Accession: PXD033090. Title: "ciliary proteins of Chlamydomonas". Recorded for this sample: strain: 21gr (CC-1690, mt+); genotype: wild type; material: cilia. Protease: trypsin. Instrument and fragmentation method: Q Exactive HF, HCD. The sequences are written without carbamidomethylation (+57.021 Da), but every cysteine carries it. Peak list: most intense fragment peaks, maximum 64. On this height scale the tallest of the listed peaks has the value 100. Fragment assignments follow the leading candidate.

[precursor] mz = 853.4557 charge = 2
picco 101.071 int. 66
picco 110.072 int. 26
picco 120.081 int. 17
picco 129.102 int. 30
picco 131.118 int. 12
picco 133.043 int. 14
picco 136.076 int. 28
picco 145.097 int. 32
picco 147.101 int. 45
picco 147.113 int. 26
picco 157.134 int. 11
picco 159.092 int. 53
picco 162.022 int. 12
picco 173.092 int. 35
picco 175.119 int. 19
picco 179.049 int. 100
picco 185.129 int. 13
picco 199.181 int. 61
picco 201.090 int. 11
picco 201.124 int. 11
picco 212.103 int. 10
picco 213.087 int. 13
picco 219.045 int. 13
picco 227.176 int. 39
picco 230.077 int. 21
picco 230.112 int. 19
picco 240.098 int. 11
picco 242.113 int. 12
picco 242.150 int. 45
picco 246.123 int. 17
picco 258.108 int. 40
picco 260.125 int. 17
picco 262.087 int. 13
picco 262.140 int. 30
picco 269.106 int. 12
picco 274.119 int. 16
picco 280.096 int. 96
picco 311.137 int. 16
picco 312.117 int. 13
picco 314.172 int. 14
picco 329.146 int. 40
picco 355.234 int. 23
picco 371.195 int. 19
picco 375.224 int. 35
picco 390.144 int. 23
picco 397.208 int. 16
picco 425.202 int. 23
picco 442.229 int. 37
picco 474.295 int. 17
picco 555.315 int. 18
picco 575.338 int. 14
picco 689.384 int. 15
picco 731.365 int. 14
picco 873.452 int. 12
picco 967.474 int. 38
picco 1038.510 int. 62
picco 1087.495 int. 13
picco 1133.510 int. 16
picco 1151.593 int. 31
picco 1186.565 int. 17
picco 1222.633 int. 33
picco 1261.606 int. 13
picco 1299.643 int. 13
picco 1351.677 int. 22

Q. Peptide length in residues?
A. Peptide length = 15 residues.

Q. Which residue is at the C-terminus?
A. It is lysine (K).

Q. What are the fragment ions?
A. y1 = 147.113, y2 = 262.140, y3 = 375.224, y4 = 474.295, y5 = 575.338, y6 = 689.384, y8 = 967.474, y9 = 1038.510, y10 = 1151.593, y11 = 1222.633, y12 = 1351.677, b2 = 227.176, b3 = 355.234, b5 = 555.315, y1-H2O = 129.102, y13-H2O++ = 731.365, a2 = 199.181, int. QEA-H2O = 311.137, int. EAL = 314.172, int. QEA = 329.146, int. LQE = 371.195, int. LQEA = 442.229, imm. Q = 101.071, imm. Y = 136.076

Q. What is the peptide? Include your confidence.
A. ILQEALADYNTVLDK
How sure: 0.99